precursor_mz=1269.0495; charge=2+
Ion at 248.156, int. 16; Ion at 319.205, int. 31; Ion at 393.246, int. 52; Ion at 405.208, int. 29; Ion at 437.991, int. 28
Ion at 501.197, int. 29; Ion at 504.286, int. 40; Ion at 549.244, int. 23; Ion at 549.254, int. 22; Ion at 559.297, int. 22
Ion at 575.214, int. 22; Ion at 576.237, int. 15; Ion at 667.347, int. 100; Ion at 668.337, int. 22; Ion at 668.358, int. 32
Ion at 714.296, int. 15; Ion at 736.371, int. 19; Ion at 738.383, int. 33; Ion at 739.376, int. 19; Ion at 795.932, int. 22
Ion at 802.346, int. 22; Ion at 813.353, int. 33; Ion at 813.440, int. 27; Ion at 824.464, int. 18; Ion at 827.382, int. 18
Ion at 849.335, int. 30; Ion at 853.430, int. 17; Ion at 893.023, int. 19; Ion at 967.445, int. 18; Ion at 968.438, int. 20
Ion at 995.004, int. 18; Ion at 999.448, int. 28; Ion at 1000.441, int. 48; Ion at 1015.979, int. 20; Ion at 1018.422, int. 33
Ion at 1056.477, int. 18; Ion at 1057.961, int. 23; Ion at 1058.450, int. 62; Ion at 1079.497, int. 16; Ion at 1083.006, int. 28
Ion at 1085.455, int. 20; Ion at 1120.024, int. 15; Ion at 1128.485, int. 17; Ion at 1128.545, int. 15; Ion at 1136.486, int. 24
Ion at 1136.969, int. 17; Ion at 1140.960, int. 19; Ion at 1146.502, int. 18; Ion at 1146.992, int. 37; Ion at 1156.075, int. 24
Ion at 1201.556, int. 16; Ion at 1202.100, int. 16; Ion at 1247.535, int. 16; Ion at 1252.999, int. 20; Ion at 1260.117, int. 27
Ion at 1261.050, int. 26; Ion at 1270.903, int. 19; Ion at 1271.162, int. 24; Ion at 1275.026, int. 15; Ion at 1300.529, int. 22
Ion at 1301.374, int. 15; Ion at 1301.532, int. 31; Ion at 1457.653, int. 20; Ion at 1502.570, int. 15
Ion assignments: 248.156 y(2); 549.254 y(5); 813.353 y(7); 999.448 y(8); 1128.485 y(9); 1300.529 y(11); 504.286 b(4); 667.347 b(5); 738.383 b(6); 967.445 b(8); 1136.486 b(20)-H2O^2; 1136.969 b(20)-NH3^2; 1301.532 y(11) isotope
Shortlist:
  VFKQ[Deamidated]YANDNGVDGEWTYDDATK (medium, 75%)
Observed mass: 2536.084 Da

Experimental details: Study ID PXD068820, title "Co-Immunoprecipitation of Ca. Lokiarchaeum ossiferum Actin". The material is from Candidatus Lokiarchaeum ossiferum. The sample: material: formaldehyde-crosslinked cell lysate; treatment: IgG beads (control); extract: immunoprecipitation, on-bead digest. The sample was digested using trypsin. MS used: timsTOF HT.